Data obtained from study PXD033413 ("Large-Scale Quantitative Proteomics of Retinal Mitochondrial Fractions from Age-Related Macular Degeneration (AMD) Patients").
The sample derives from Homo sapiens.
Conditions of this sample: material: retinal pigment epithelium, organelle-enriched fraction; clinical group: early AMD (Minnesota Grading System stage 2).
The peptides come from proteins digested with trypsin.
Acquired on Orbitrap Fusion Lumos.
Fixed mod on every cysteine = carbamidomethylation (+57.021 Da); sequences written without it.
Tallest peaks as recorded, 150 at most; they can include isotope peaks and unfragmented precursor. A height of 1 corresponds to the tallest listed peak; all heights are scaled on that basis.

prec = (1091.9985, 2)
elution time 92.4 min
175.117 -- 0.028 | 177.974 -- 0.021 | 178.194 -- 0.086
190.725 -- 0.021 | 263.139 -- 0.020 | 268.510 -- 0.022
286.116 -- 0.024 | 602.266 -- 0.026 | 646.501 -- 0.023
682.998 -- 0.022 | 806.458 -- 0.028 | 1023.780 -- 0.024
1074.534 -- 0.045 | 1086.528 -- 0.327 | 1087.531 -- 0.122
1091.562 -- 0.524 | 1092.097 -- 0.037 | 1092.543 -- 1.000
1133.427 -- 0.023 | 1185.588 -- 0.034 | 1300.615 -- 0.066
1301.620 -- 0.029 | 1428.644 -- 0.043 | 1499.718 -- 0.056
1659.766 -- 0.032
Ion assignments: y(1)+ at 175.12 | y(9)+ at 1086.53 | y(10)+ at 1185.59 | y(11)+ at 1300.62 | y(13)+ at 1499.72 | y(14)+ at 1659.77 | b(2)+ at 263.14 | y(9)+ iso1 at 1087.53 | y(11)+ iso1 at 1301.62
Best hit: VYNFCAQDVPSAQQWVDR (prob. 90%)
Formula: C96H139N27O30S
Error: -3.5 ppm
Share of listed intensity explained: 27%
Bond coverage: 7 of 17
From protein: Myotubularin-related protein 5 (SBF1, O95248)
Location: 1843-1860
Neutral mass: 2181.982 Da